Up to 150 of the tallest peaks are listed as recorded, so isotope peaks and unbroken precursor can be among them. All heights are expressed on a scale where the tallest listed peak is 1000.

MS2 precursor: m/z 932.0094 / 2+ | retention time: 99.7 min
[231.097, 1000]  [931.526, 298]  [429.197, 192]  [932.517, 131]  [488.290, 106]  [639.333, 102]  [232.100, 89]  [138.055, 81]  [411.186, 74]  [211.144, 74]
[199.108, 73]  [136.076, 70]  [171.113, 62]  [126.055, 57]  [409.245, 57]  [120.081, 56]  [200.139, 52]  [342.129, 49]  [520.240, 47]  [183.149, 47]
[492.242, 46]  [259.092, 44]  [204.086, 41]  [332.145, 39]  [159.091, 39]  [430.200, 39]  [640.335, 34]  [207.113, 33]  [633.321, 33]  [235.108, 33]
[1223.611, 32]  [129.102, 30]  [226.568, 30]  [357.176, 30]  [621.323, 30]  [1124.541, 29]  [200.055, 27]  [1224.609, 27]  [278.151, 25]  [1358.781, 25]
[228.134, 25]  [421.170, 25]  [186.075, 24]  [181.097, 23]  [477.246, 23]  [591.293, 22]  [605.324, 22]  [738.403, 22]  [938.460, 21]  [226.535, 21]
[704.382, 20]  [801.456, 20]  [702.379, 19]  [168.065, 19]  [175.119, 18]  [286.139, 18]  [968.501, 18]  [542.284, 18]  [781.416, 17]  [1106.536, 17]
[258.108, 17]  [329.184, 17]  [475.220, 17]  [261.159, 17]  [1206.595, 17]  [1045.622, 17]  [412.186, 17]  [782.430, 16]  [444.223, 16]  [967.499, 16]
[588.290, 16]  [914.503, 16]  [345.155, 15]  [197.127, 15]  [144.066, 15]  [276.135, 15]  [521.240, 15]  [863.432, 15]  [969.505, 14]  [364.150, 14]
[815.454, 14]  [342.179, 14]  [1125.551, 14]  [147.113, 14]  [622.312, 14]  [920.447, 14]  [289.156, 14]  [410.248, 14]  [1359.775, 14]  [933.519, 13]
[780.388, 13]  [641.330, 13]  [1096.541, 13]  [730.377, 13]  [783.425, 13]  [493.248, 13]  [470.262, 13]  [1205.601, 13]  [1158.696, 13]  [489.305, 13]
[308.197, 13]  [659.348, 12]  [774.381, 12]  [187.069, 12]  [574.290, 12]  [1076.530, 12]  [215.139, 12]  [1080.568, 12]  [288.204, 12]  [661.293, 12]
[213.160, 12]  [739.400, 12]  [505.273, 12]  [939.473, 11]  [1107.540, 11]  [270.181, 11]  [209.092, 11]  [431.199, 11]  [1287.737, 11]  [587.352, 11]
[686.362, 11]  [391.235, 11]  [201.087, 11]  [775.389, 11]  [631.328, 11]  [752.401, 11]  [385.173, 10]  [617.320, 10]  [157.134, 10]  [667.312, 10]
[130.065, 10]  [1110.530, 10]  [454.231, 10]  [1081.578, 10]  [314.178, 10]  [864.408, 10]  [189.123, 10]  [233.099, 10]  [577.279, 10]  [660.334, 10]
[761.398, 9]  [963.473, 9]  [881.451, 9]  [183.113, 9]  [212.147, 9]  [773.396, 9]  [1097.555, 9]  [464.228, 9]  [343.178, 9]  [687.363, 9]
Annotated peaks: 147.113 is y(1) +K; 278.151 is y(2) +M; 391.235 is y(3) +L; 488.290 is y(4) +P; 587.352 is y(5) +V; 1045.622 is y(9); 1158.696 is y(10) +L; 1287.737 is y(11) +E; 1358.781 is y(12) +A; 235.108 is b(2) +AY; 129.102 is y(1)-H2O; 207.113 is a(2); 136.076 is imm Y; 1359.775 is y(12) M+1
First choice: AYGGGVAELLMTIVPLMK [moderate, 65%]

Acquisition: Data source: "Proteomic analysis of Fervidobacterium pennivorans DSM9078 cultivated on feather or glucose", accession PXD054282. The origin of the sample is Fervidobacterium pennivorans DSM 9078. Sample details: strain: DSM 9078; genome: CP003260. Protein cleavage by trypsin. Spectra from Orbitrap Exploris 480.